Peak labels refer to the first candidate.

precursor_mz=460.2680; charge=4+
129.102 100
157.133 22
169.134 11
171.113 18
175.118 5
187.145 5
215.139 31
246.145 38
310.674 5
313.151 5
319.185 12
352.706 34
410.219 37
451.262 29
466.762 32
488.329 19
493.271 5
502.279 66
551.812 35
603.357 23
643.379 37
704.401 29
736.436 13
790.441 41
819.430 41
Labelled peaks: 502.279 is y9^2, 819.430 is y7, 410.219 is y7^2, 551.812 is y10^2, 352.706 is y6^2, 466.762 is y8^2, 704.401 is y6, 603.357 is y5, 488.329 is y4, 171.113 is VA internal, 736.436 is b7, 319.185 is b6^2, 175.118 is y1, 310.674 is b6-NH3^2, 493.271 is y9-H2O^2, 313.151 is PNT internal
Best candidate: VKPNTPVVAIDTDGKKR
Confidence: 0.99
Modifications: none
Explained intensity: 55%
Bonds covered: 9 of 16
Protein match: Large ribosomal subunit assembly factor BipA (typA, A0AAD0LBC2)
Taxon: Pseudomonas putida
Neutral mass: 1837.043 Da

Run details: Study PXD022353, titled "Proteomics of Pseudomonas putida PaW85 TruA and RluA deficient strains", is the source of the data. Organism(s): Pseudomonas putida KT2440. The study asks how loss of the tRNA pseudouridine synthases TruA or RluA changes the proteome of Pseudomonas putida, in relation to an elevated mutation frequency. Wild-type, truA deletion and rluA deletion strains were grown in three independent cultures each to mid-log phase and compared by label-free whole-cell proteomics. Experimental condition: strain: PaW85 (KT2440 isogenic); material: whole cells; genotype: truA deletion; medium: M9 glucose + casamino acids; time: mid-log phase. The digesting enzyme was trypsin. Mass spectrometer used: LTQ Orbitrap XL.